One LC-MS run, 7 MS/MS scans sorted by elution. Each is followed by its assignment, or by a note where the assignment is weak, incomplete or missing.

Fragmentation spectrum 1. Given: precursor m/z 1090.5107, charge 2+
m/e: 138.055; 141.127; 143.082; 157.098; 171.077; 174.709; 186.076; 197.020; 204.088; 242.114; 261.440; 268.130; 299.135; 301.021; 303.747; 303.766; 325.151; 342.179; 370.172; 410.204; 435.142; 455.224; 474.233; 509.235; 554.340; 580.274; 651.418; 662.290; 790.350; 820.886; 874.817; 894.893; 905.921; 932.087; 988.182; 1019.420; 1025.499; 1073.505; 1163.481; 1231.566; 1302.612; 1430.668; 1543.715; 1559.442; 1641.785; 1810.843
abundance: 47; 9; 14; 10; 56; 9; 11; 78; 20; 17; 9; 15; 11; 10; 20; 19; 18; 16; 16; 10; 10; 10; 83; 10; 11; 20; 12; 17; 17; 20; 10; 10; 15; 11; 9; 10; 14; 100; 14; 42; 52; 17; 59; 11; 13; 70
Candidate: GP(ox)AGAP(ox)GPP(ox)GAAGTP(ox)GLQGMP(ox)GER
Match confidence: more likely than not
Alternative assignments: -
Fragment annotation:
1073.505 y10
474.233 y4
1810.843 y19
1543.715 y16
171.077 b2
1302.612 y13
1231.566 y12
820.886 y17^2
325.151 internal GPP(ox)G
242.114 b3
790.350 y7
1430.668 y15
662.290 y6
370.172 b5
342.179 a5
905.921 y19^2
268.130 internal P(ox)GP
143.082 a2
299.135 b4
509.235 internal P(ox)GPP(ox)GA
410.204 internal PP(ox)GAA

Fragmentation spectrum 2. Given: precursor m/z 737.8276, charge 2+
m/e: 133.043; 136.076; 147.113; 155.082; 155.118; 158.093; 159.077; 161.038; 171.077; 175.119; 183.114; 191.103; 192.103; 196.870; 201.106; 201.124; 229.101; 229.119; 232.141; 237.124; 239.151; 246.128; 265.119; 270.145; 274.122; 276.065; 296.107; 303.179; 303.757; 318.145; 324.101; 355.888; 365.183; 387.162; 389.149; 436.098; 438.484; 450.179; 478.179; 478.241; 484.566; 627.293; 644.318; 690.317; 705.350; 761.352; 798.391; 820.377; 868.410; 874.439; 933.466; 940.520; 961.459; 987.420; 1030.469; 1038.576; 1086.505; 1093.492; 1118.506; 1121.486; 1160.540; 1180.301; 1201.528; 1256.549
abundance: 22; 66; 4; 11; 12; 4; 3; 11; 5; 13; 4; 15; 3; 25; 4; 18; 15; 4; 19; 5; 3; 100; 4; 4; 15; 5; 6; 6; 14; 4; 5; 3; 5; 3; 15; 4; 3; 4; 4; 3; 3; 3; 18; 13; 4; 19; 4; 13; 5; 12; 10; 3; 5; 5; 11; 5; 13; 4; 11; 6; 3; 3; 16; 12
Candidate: C(cam)IDVRPGYC(cam)YTA
Match confidence: almost certain
Alternative assignments: -
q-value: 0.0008; Protein: Fibrillin-1 (FBN1, F7CKI7)
Fragment annotation:
246.128 a2
136.076 immonium Y
133.043 a1
201.124 internal ID-CO
644.318 b5
1201.528 y10
274.122 b2
389.149 b3
191.103 y2
1086.505 y9
155.082 internal PG
933.466 a8
296.107 internal YC(cam)-CO
1121.486 b9
237.124 internal YT-CO
324.101 internal YC(cam)
961.459 b8
229.119 internal ID
265.119 internal YT
478.179 internal PGYC(cam)
318.145 internal PGY
1093.492 a9
798.391 b7
627.293 b5-NH3

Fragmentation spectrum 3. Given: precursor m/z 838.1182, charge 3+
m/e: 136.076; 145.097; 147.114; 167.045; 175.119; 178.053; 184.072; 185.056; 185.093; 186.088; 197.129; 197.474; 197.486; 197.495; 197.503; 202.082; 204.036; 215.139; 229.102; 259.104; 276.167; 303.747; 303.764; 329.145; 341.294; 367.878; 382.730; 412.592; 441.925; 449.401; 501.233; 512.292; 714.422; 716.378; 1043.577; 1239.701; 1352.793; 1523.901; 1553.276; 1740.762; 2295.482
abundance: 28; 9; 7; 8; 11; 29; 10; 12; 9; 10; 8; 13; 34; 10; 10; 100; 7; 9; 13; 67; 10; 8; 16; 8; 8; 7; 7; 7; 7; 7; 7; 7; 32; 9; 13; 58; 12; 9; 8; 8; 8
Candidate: NSGMPSGSTAVAVLPVTLDTPVNRK picked at isotope +1
Match confidence: highly likely
Alternative assignments: -
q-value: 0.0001; Protein: Dihydropteridine reductase (QDPR, A0A9L0RIL5)
Fragment annotation:
202.082 b2
259.104 b3
1239.701 y11
714.422 y6
1043.577 y9
229.102 internal MP
1352.793 y12
185.056 b2-NH3
184.072 b2-H2O
215.139 internal TL
185.093 internal PS
197.129 internal PV
329.145 internal PSGS
501.233 internal PSGSTA
147.114 y1

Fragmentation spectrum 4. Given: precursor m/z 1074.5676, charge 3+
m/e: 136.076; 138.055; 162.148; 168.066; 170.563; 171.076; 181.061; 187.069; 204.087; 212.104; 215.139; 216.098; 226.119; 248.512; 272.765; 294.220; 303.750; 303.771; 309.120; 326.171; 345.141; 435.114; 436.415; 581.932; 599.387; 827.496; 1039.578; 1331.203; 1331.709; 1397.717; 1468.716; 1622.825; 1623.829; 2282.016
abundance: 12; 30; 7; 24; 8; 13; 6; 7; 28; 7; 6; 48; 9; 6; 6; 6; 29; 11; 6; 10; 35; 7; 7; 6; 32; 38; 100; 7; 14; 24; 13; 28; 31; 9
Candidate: SQELTPGAPPSGPQPRPPTAVDPDVEPTLLR picked at isotope +2
Match confidence: about even
Alternative assignments: -
Fragment annotation:
1039.578 y9
216.098 b2
827.496 y7
345.141 b3
599.387 y5
1331.709 y26^2+i
326.171 internal VEP
226.119 internal PQ
1331.203 y26^2
215.139 internal LT

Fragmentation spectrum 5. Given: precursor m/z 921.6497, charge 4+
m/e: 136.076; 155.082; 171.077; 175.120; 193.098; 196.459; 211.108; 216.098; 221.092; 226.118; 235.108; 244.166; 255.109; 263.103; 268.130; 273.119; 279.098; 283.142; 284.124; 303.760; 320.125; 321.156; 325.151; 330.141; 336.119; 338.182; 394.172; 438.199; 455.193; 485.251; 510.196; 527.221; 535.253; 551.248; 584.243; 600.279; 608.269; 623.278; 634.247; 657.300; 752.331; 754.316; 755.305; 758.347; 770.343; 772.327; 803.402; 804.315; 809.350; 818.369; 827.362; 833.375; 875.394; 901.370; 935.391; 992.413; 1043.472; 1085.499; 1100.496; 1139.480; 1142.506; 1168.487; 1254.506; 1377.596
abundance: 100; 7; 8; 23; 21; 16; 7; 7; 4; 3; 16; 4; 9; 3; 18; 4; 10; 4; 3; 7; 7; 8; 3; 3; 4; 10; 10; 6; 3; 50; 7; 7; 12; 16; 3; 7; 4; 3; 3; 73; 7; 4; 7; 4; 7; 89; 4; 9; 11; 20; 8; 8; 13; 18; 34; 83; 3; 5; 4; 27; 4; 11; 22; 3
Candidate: GSQGSQGPAGP(ox)P(ox)GPP(ox)GP(ox)PGPP(ox)GPSGGGYDFGYDGDFYR
Match confidence: less likely
Alternative assignments: GSQGSQGPAGPP(ox)GP(ox)P(ox)GP(ox)PGPP(ox)GPSGGGYDFGYDGDFYR [less likely]; GSQGSQGPAGP(ox)PGP(ox)P(ox)GPP(ox)GPP(ox)GPSGGGYDFGYDGDFYR [less likely]
These differ only in where the modification sits.
Fragment annotation, assuming the first:
136.076 immonium Y
772.327 y6
992.413 y8
657.300 y5
485.251 y3
935.391 y7
1139.480 y9
175.120 y1
1254.506 y10
193.098 internal GY-CO
268.130 internal P(ox)GP
235.108 internal DF-CO
551.248 internal P(ox)P(ox)GPP(ox)G
535.253 internal PP(ox)GP(ox)PG
809.350 b10-H2O
279.098 internal YD
338.182 y2
255.109 b3-H2O
321.156 y2-NH3
827.362 b10
171.077 internal GP(ox)
755.305 y6-NH3
320.125 internal DFG
600.279 y4
211.108 internal PP(ox)
527.221 b6-H2O
770.343 b9
155.082 internal GP
216.098 internal SQ
752.331 b9-H2O
438.199 internal P(ox)GPP(ox)G
754.316 y6-H2O
336.119 internal GYD
221.092 internal GY
283.142 internal QGP
273.119 b3
584.243 b7-H2O
325.151 internal GPP(ox)G
284.124 internal GP(ox)P(ox)
330.141 b4
226.118 internal GPA
263.103 internal DF
1377.596 b16

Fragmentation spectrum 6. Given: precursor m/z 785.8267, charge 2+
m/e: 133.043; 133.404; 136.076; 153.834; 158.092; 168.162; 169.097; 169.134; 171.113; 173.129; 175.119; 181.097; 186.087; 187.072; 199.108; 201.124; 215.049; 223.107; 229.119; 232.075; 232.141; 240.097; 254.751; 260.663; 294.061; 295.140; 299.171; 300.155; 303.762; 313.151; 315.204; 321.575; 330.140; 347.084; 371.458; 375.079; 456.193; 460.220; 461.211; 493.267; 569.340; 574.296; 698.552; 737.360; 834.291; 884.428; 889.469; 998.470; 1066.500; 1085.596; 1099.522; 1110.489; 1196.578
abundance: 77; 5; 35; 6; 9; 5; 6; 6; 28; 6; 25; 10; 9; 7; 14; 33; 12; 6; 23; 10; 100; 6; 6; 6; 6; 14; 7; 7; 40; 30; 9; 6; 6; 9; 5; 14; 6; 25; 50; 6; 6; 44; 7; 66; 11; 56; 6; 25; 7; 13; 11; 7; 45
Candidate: C(pyrocam)AC(cam)PTNFYLGGDGR
Match confidence: more likely than not
Alternative assignments: -
Fragment annotation:
232.141 y2
133.043 immonium C(cam)
737.360 y7
884.428 y8
461.211 y5
1196.578 y11
574.296 y6
136.076 immonium Y
313.151 internal PTN
171.113 internal LG
998.470 y9
460.220 internal PTNF
175.119 y1
295.140 internal PTN-H2O
375.079 b3
199.108 internal PT
215.049 b2
1099.522 y10
834.291 b7
232.075 internal AC(cam)
181.097 internal PT-H2O
347.084 a3
158.092 y1-NH3
330.140 y3-NH3

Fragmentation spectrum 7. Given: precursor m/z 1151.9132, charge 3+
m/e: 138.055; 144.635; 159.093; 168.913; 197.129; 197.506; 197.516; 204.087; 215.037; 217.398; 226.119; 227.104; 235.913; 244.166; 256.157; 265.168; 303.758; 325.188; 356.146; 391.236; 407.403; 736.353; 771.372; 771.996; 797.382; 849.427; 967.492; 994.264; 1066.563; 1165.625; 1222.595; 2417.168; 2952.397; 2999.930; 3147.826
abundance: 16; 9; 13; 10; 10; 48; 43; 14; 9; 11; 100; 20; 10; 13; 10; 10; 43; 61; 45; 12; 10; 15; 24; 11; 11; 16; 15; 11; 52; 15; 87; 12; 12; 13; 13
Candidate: SAIRDNNPVVVLENELM(ox)YGVPFELSSEAQSK picked at isotope +2
Match confidence: about even
Alternative assignments: -
Fragment annotation:
1222.595 y11
1066.563 b10
771.372 b7
849.427 y8
1165.625 b11
967.492 b9
736.353 y7
244.166 a3

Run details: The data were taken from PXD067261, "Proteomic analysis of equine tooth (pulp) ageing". The sample was sourced from Equus caballus. Label-free proteomics of horse cheek tooth dental pulp to characterise protein changes with ageing and dental disease. Teeth came from mature adult, old healthy and diseased (apical infection) horses, with old healthy teeth as age-matched controls for disease. Sample conditions: material: dental pulp of cheek tooth; extract: guanidine hydrochloride extract. The proteins underwent trypsin digestion. Instrument used: Q Exactive HF.